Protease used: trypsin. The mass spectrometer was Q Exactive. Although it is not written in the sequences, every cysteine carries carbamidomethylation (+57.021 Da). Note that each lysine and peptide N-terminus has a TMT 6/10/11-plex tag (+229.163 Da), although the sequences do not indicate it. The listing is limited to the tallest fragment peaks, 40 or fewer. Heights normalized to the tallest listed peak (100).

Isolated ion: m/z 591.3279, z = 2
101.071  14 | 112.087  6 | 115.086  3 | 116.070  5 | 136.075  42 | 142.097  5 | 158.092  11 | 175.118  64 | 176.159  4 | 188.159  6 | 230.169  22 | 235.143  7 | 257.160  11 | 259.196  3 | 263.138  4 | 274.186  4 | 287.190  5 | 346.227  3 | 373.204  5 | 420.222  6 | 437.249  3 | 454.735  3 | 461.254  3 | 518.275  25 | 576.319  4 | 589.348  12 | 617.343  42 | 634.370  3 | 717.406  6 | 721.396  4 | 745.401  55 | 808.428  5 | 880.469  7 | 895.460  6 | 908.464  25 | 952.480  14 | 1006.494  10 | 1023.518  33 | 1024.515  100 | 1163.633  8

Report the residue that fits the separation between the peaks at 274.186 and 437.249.
The spacing comes out at 163.063. That corresponds to tyrosine (Y), residue mass 163.063.

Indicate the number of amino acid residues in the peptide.
Peptide length = 9 residues.

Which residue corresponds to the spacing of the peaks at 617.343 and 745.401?
The two peaks differ by 128.058; this matches glutamine (Q), residue mass 128.059.

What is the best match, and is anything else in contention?
GSSGVQYVR (0.99)

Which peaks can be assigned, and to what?
Imm-Q	101.071
Imm-R-NH3	112.087
Imm-Y	136.075
y1-NH3	158.092
y1	175.118
tag ion	230.169
int YV-CO	235.143
y2-NH3	257.160
a1	259.196
int YV	263.138
y2	274.186
b1	287.190
a2	346.227
y3-NH3	420.222
y3	437.249
b3	461.254
b4	518.275
a5	589.348
b5	617.343
a6	717.406
y6	721.396
b6	745.401
y7	808.428
a7	880.469
y8	895.460
b7	908.464